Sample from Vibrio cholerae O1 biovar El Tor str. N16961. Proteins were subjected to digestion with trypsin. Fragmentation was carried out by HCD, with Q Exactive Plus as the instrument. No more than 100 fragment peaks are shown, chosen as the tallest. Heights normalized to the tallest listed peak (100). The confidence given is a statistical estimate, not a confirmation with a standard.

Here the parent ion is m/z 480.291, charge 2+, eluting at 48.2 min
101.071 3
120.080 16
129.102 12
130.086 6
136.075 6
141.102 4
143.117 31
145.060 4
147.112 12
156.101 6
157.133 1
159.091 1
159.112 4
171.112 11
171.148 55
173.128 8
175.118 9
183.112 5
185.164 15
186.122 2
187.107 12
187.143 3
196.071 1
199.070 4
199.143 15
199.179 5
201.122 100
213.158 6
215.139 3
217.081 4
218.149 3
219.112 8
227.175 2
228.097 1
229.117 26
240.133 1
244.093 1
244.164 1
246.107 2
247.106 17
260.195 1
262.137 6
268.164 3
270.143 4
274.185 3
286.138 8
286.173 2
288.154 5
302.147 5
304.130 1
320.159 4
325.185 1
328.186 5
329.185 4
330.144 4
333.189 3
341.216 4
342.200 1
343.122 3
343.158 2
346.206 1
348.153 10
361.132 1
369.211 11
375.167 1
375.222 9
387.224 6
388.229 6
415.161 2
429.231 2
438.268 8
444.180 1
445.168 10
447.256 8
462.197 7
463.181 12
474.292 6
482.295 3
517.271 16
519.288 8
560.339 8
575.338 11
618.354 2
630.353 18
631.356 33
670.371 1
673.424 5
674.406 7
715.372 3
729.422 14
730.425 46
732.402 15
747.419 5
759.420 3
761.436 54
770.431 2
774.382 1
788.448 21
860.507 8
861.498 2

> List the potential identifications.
{"VVSVTVLDK": 0.99}

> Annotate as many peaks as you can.
a2+ (171.148); y7+ (761.436); b2+ (199.143); y1-H2O+ (129.102); y1+ (147.112); y5+ (575.338); y3+ (375.222); y8+ (860.507); y6+ (674.406); y1-NH3+ (130.086); y2+ (262.137); y4+ (474.292); int. VSVT (387.224); int. VLD (328.186); int. SVT (288.154); int. SVT-H2O (270.143); b3-H2O+ (268.164); b3+ (286.173); int. TVLD (429.231)

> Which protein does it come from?
FAD:protein FMN transferase (apbE, A5F5Y3), residues 271 to 279.